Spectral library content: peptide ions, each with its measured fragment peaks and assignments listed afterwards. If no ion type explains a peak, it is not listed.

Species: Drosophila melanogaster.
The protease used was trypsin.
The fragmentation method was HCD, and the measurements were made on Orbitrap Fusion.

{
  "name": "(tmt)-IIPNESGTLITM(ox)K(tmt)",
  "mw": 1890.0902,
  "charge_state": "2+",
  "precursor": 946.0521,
  "peakList": [[212.102, 5, "int PN"], [230.169, 85, "whole tag"], [315.258, 41, "a1"], [341.144, 8, "int PNE"], [343.253, 100, "b1"], [376.274, 22, "y1"], [428.177, 3, "int PNES"], [428.342, 12, "a2"], [456.337, 70, "b2"], [459.311, 13, "y2-CH4SO"], [523.309, 2, "y2"], [560.358, 25, "y3-CH4SO"], [586.245, 3, "int PNESGT"], [624.358, 7, "y3"], [667.432, 3, "b4"], [673.442, 13, "y4-CH4SO"], [737.440, 2, "y4"], [786.525, 7, "y5-CH4SO"], [796.475, 5, "b5"], [887.573, 4, "y6-CH4SO"], [914.051, 33, "prec-CH4SO^2"], [1008.592, 2, "y7"], [1031.626, 10, "y8-CH4SO"], [1041.576, 5, "b8"], [1126.662, 3, "a9"], [1154.656, 7, "b9"], [1160.671, 4, "y9-CH4SO"], [1267.742, 5, "b10"], [1274.712, 5, "y10-CH4SO"], [1371.764, 39, "y11-CH4SO"], [1435.761, 7, "y11"], [1484.844, 5, "y12-CH4SO"]]
}
Certainty: 99%

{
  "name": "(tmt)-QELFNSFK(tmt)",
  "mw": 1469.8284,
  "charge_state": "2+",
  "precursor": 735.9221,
  "peakList": [[120.081, 4, "immonium F"], [230.170, 100, "whole tag"], [330.233, 14, "a1"], [358.228, 26, "b1"], [376.275, 37, "y1"], [459.276, 11, "a2"], [487.271, 40, "b2"], [523.343, 10, "y2"], [572.360, 6, "a3"], [600.355, 23, "b3"], [610.376, 14, "y3"], [707.391, 3, "y4-NH3"], [719.429, 4, "a4"], [724.418, 15, "y4"], [727.408, 5, "prec-NH3^2"], [727.909, 8, "prec-NH3^2+i"], [747.423, 11, "b4"], [861.466, 11, "b5"], [871.487, 13, "y5"], [920.503, 3, "a6"], [930.488, 3, "b6-H2O"], [948.498, 7, "b6"], [984.570, 8, "y6"], [1113.618, 7, "y7"]]
}
Certainty: 99%

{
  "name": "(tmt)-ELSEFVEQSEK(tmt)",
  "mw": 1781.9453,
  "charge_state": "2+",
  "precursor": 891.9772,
  "peakList": [[120.081, 3, "immonium F"], [230.170, 100, "whole tag"], [331.217, 25, "a1"], [359.212, 63, "b1"], [364.149, 3, "int SEF"], [376.275, 50, "y1"], [444.301, 13, "a2"], [472.296, 30, "b2"], [487.306, 4, "y2-H2O"], [505.317, 18, "y2"], [531.333, 5, "a3"], [541.316, 4, "b3-H2O"], [559.327, 23, "b3"], [574.338, 3, "y3-H2O"], [592.349, 32, "y3"], [660.375, 17, "a4"], [670.360, 8, "b4-H2O"], [688.370, 60, "b4"], [702.397, 6, "y4-H2O"], [703.378, 7, "y4-NH3"], [720.407, 28, "y4"], [807.443, 17, "a5"], [831.439, 6, "y5-H2O"], [835.438, 53, "b5"], [849.450, 33, "y5"], [882.969, 9, "prec-H2O^2"], [883.469, 10, "prec-NH3^2"], [906.511, 8, "a6"], [934.507, 33, "b6"], [948.518, 20, "y6"], [1035.554, 4, "a7"], [1063.548, 30, "b7"], [1095.585, 21, "y7"], [1163.613, 3, "a8"], [1191.606, 14, "b8"], [1224.628, 8, "y8"], [1260.628, 3, "b9-H2O"], [1278.636, 6, "b9"], [1311.659, 16, "y9"], [1389.663, 2, "b10-H2O"], [1407.674, 6, "b10"], [1424.745, 11, "y10"]]
}
Certainty: 99%

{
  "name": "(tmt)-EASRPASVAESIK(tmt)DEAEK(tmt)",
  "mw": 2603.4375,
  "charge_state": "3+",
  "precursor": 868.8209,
  "peakList": [[230.170, 100, "whole tag"], [359.212, 13, "b1"], [376.274, 37, "y1"], [430.249, 6, "b2"], [505.317, 11, "y2"], [576.354, 14, "y3"], [589.344, 6, "y6^2"], [614.329, 5, "b10^2"], [656.355, 8, "b4-NH3"], [673.381, 17, "b4"], [689.400, 12, "y8^2"], [689.903, 12, "y8^2+i"], [705.397, 28, "y4"], [749.419, 7, "y17^3"], [749.751, 13, "y17^3+i"], [820.422, 12, "y5"], [862.814, 8, "prec-H2O^3"], [863.146, 34, "prec-NH3^3"], [863.478, 68, "prec-NH3^3+i"], [893.020, 7, "b13^2"], [893.515, 9, "b13^2+i"], [942.018, 6, "b14-NH3^2"], [950.528, 24, "b14^2"], [951.031, 43, "b14^2+i"], [966.535, 9, "y14^2"], [967.038, 18, "y14^2+i"], [1015.052, 6, "b15^2"], [1015.550, 11, "b15^2+i"], [1115.086, 7, "b17^2"], [1115.591, 11, "b17^2+i"], [1227.648, 11, "b10"], [1228.651, 11, "b10+i"]]
}
Certainty: 99%

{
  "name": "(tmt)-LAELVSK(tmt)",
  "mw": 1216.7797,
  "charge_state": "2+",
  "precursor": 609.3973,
  "peakList": [[201.087, 3, "int AE"], [230.170, 100, "whole tag"], [314.171, 5, "int AEL"], [315.259, 31, "a1"], [343.254, 48, "b1"], [376.276, 23, "y1"], [386.297, 6, "a2"], [414.292, 27, "b2"], [445.298, 2, "y2-H2O"], [463.308, 54, "y2"], [515.340, 11, "a3"], [543.335, 60, "b3"], [562.377, 35, "y3"], [600.393, 8, "prec-H2O^2"], [628.424, 7, "a4"], [656.419, 48, "b4"], [675.461, 29, "y4"], [727.493, 5, "a5"], [755.488, 34, "b5"], [786.494, 3, "y5-H2O"], [804.505, 21, "y5"], [824.510, 1, "b6-H2O"], [842.520, 9, "b6"], [857.531, 1, "y6-H2O"], [875.542, 43, "y6"]]
}
Certainty: 99%